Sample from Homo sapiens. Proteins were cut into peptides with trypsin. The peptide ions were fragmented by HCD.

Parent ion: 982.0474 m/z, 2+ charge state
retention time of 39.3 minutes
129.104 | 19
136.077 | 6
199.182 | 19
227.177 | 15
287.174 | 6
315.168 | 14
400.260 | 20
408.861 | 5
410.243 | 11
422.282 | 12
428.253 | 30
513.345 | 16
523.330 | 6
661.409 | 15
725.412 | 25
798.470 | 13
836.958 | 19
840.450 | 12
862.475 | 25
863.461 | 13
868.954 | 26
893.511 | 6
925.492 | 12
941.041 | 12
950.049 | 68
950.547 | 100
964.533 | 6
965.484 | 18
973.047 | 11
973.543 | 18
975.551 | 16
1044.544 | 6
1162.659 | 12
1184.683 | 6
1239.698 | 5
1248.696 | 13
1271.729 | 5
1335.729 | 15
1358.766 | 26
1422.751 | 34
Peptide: ILGSGISSSSVLHGM[+15.9949]VFKK, probability 99%
PTMs: oxidation on M15
Chemical formula: C87H147N23O26S
Protein: T-complex protein 1 subunit theta (CCT8, P50990)
Residues: 207-225
Taxon: Homo sapiens
Assigned peaks:
- 950.547: prec-64^2+i
- 950.049: prec-64^2
- 1422.751: y13
- 428.253: b5
- 868.954: y17^2
- 862.475: y7
- 725.412: y6
- 400.260: a5
- 129.104: y1-18
- 836.958: y17-64^2
- 199.182: a2
- 973.543: prec-17^2
- 975.551: y8
- 227.177: b2
- 661.409: y6-64
- 1335.729: y12
- 315.168: LGSG internal
- 798.470: y7-64
- 1248.696: y11
- 422.282: y3
- 925.492: y18^2
- 840.450: y16^2
- 973.047: prec-18^2
- 410.243: b5-18
- 1184.683: y11-64
- 523.330: b6-18
- 1271.729: y12-64